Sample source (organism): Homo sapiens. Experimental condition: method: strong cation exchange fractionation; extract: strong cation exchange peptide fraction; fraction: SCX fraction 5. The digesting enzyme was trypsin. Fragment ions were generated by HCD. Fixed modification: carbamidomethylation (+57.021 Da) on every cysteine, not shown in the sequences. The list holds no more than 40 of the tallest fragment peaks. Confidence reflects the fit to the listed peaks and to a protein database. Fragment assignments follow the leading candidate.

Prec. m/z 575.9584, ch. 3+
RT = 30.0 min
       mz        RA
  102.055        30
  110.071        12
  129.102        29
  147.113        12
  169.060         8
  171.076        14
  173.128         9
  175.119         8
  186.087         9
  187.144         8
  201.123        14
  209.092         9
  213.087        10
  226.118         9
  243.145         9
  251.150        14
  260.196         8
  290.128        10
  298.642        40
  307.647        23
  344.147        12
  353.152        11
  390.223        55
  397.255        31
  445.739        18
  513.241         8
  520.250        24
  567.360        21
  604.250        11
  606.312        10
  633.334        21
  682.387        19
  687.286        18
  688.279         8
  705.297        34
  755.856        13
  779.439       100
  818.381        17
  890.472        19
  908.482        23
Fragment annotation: 147.113: y1 +K | 260.196: y2 +I | 397.255: y3 +H | 567.360: y5 +AV | 682.387: y6 +D | 779.439: y7 +P | 390.223: y7^2+ | 908.482: y8 +E | 243.145: b2 +NK | 604.250: b5 +SNC | 705.297: b6 +T | 353.152: b6^2+ | 818.381: b7 +I | 129.102: y1-H2O | 890.472: y8-H2O | 445.739: y8-H2O^2+ | 226.118: b2-NH3 | 687.286: b6-H2O | 344.147: b6-H2O^2+ | 213.087: internal PD | 251.150: internal HI | 520.250: internal PDAVH | 633.334: internal PDAVHI | 102.055: Imm-E | 110.071: Imm-H
ID: NKSNCTIEPDAVHIK (0.99)
Chemical formula: C72H120N22O25S
Mass error: +1.0 ppm
Protein: Nebulin (NEB, P20929)
Residues: 7220-7234
Organism: Homo sapiens
Neutral mass: 1724.853 Da
Residues whose order the peaks leave open: N1-K2, S3-C5, A11-V12